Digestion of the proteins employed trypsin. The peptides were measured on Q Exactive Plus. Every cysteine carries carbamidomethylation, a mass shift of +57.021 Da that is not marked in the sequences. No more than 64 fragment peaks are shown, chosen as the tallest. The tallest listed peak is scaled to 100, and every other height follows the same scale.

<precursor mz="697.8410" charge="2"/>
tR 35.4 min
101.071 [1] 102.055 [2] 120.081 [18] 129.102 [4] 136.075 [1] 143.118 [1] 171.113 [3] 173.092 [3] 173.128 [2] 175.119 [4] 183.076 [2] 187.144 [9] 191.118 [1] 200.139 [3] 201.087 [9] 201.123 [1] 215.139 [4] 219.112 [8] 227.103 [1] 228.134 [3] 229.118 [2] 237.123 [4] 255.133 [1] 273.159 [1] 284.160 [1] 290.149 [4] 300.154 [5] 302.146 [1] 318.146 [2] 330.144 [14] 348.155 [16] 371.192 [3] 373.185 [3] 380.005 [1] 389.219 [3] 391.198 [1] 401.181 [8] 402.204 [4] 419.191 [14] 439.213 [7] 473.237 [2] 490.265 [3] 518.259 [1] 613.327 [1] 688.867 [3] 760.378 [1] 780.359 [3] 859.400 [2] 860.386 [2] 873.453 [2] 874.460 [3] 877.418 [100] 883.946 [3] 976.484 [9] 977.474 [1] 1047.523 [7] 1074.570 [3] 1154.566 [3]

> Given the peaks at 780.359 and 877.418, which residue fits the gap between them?
The spacing of 97.059 matches proline (P), whose residue mass is 97.053.

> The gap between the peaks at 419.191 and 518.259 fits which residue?
Gap 99.068: valine (V), residue mass 99.068.

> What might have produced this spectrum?
1. EAFAVPTSCVASR (confidence 99%)

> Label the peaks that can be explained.
* 877.418 = y8
* 120.081 = Imm-F
* 348.155 = b3
* 330.144 = b3-H2O
* 419.191 = b4
* 201.087 = b2
* 976.484 = y9
* 219.112 = internal AF
* 401.181 = b4-H2O
* 439.213 = y8(2+)
* 1047.523 = y10
* 175.119 = y1
* 290.149 = internal AFA
* 490.265 = a5
* 171.113 = internal AV
* 780.359 = y7
* 389.219 = internal AFAV
* 173.092 = a2
* 102.055 = a1
* 859.400 = y8-H2O
* 183.076 = b2-H2O
* 860.386 = y8-NH3
* 391.198 = a4
* 143.118 = internal AV-CO
* 518.259 = b5
* 191.118 = internal AF-CO

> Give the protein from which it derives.
Transmembrane protein (TGGT1_217530, S7WHL7), residues 386 to 398.

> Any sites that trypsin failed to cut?
Missed sites: 0.

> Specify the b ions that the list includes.
b2, b3, b4 and b5.